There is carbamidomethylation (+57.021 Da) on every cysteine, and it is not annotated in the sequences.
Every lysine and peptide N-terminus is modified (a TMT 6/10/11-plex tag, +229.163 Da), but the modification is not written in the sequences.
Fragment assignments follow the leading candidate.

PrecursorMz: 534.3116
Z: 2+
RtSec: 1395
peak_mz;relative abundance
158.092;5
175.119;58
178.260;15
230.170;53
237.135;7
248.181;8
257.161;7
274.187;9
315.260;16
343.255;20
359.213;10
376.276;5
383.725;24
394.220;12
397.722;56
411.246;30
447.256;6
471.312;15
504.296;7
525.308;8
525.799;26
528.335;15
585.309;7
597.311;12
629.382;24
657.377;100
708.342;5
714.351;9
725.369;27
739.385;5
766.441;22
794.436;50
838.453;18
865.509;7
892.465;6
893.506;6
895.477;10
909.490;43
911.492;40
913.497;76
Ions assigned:
* 175.119 = y1 +R
* 274.187 = y2 +V
* 411.246 = y3 +H
* 597.311 = y5 +GE
* 725.369 = y6 +Q
* 343.255 = b1 +L
* 471.312 = b2 +Q
* 528.335 = b3 +G
* 657.377 = b4 +E
* 794.436 = b5 +H
* 397.722 = b5^2
* 893.506 = b6 +V
* 447.256 = b6^2
* 158.092 = y1-NH3
* 257.161 = y2-NH3
* 394.220 = y3-NH3
* 708.342 = y6-NH3
* 315.260 = a1
* 629.382 = a4
* 766.441 = a5
* 865.509 = a6
* 525.308 = parent-H2O^2
* 525.799 = parent-NH3^2
* 237.135 = internal HV
* 230.170 = cleaved tag
Proposed sequence: LQGEHVR [confident, 99%]
Modifications: only the fixed ones; Theoretical neutral mass: 1066.6086 Da; Intensity explained: 68%; Source protein: Histidine--tRNA ligase, cytoplasmic (Hars1, A0A8C2LIL4); Species: Cricetulus griseus

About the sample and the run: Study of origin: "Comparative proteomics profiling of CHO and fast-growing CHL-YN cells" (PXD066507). This one is from Cricetulus griseus. Sample details: tmt channels: CHO-K1-IgG cells, CHL-YN-IgG cells, lung tissue (triplicates); fraction: 23. Proteins were proteolysed with trypsin. Acquisition details: instrument Orbitrap Fusion Lumos, fragmentation HCD.